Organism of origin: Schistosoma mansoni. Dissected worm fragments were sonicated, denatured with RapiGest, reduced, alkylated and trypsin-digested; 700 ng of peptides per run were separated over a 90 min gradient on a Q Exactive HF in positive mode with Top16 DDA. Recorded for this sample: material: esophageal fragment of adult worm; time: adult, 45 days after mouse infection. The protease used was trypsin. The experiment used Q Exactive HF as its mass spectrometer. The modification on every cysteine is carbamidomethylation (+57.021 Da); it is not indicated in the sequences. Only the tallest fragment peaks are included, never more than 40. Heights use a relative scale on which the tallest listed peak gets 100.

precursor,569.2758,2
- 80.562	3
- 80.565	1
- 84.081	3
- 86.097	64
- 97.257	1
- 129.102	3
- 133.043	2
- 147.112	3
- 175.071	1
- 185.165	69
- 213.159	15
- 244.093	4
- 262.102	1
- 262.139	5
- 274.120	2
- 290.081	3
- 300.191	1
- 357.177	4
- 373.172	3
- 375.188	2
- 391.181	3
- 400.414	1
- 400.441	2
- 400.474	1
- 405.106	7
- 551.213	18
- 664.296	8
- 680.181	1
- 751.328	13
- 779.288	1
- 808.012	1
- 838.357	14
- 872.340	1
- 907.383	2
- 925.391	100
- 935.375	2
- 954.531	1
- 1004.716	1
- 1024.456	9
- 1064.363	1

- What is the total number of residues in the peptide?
  Residues: 10.

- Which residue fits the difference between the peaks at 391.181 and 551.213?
  Subtraction gives 160.032, which matches the residue mass of cysteine (C) with carbamidomethylation (160.031).

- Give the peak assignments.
  * 925.391 = y8
* 185.165 = a2
* 86.097 = immonium L/I
* 551.213 = y4
* 213.159 = b2
* 838.357 = y7
* 751.328 = y6
* 1024.456 = y9
* 664.296 = y5
* 405.106 = int(CED)
* 262.139 = y2
* 244.093 = int(SSS-H2O)
* 147.112 = y1
* 129.102 = y1-H2O
* 84.081 = immonium K-NH3
* 290.081 = int(CE)
* 391.181 = y3
* 373.172 = y3-H2O
* 907.383 = y8-H2O
* 375.188 = int(SSSL)
* 133.043 = immonium C(cam)
* 274.120 = int(LC)
* 175.071 = int(SS)
* 262.102 = int(SSS)
* 300.191 = b3

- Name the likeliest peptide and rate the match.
  LVSSSLCEDK (very high)

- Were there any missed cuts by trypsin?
  No, none.

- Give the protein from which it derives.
  Tyrosinase_Cu-bd domain-containing protein (A0A5K4F665), residues 1290 to 1299 (other genes whose proteins hold it: 1).